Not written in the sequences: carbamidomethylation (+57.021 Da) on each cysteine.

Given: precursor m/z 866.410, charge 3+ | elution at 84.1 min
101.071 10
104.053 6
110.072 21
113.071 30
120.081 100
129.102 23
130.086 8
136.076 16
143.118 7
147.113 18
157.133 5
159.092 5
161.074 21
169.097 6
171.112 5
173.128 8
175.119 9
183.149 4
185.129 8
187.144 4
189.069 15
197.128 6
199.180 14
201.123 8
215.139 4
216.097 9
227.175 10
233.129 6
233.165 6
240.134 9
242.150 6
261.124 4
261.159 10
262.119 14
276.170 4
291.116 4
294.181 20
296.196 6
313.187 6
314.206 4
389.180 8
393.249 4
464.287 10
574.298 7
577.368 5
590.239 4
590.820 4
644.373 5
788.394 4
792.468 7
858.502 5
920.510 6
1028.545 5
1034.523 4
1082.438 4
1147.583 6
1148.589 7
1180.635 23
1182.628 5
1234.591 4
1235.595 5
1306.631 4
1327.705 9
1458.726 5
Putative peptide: GMFNTESSFHMFPYQSQIAVFK selected as M+1
Confidence in the match: 0.90
Close rivals: n/a
PTMs: none
Formula: C120H170N28O33S2
Matched intensity: 66%
Observed mass: 2596.208 Da (M+1 peak)
Peak annotations: 101.071: imm(Q), 104.053: imm(M), 110.072: imm(H), 120.081: imm(F), 129.102: y1-H2O, 130.086: y1-NH3, 136.076: imm(Y), 143.118: internal AV-CO, 147.113: y1, 157.133: internal IA-CO, 161.074: a2, 171.112: internal AV, 185.129: internal IA, 189.069: b2, 197.128: y3^2, 216.097: internal NT, 233.129: internal PY-CO, 242.150: internal QI, 261.124: internal PY, 262.119: internal FN, 276.170: y2-H2O, 294.181: y2, 313.187: internal QIA, 389.180: internal PYQ, 393.249: y3, 464.287: y4, 577.368: y5, 590.820: y10^2, 792.468: y7, 920.510: y8, 1180.635: y10, 1327.705: y11

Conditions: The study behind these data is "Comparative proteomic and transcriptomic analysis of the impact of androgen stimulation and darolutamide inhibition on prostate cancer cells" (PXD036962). Species sampled: Homo sapiens. The sample: strain: VCaP; material: prostate cancer cell line. Proteolytic enzyme: trypsin. Peptides were fragmented with HCD and the spectra were recorded on Q Exactive Plus.